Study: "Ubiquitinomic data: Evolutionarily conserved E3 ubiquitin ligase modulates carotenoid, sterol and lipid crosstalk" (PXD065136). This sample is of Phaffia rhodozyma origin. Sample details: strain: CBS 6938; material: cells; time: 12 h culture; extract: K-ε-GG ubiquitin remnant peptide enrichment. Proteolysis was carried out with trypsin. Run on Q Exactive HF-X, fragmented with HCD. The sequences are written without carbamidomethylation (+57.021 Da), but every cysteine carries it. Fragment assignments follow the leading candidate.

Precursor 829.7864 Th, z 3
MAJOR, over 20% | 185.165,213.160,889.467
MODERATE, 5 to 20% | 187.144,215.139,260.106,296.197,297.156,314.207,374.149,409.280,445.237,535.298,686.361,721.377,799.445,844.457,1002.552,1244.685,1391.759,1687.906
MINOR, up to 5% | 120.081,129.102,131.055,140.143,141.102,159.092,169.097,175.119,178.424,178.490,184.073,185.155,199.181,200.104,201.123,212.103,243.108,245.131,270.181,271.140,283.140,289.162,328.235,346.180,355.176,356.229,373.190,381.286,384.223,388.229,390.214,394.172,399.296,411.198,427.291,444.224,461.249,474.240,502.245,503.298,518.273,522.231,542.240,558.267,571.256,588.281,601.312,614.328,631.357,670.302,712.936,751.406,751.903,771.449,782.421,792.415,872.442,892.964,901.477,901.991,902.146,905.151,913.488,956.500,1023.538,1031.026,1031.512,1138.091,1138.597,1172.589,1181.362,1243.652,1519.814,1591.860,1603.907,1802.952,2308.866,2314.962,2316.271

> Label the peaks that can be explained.
175.119: y1+ +R, 289.162: y2+ +N, 388.229: y3+ +V, 535.298: y4+ +F, 721.377: y5+ +W, 792.415: y6+ +A, 889.467: y7+ +P, 445.237: y7++, 1002.552: y8+ +I, 1244.685: y9+ +K[GG], 1391.759: y10+ +F, 1519.814: y11+ +Q, 1687.906: y13+ +PA, 844.457: y13++, 901.477: y14++ +N, 1031.026: y16++ +MQ, 1138.091: y18++ +TI, 213.160: b2+ +IV, 314.207: b3+ +T, 427.291: b4+ +I, 1243.652: b11+, 518.273: y4-NH3+, 872.442: y7-NH3+, 751.903: y11-NH3++, 892.964: y14-NH3++, 296.197: b3-H2O+, 409.280: b4-H2O+, 782.421: b7-H2O+, 185.165: a2+, 399.296: a4+, 141.102: internal PA-CO, 169.097: internal PA, 187.144: internal TI-CO, 200.104: internal AQ, 201.123: internal VT, 212.103: internal NP, 215.139: internal TI, 243.108: internal QN, 245.131: internal IM, 260.106: internal MQ, 283.140: internal NPA, 297.156: internal PAQ, 328.235: internal K[GG]I-CO, 346.180: internal TIM, 355.176: internal PAW, 356.229: internal K[GG]I, 373.190: internal IMQ, 374.149: internal MQN, 390.214: internal FK[GG], 411.198: internal QNPA, 444.224: internal PAQF, 474.240: internal TIMQ, 502.245: internal PAWF, 503.298: internal FK[GG]I, 601.312: internal PAWFV, 631.357: internal QFK[GG]I, 686.361: internal PAQFK[GG], 799.445: internal PAQFK[GG]I, 120.081: immonium F, 159.092: immonium W, 1138.597: y18++ isotope

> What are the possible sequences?
- IVTIMQNPAQFK[GG]IPAWFVNR: 0.99

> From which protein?
40s ribosomal protein s18 (A0A0F7SU66), residues 128 to 147.

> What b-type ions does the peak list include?
b2, b3, b4 and b11.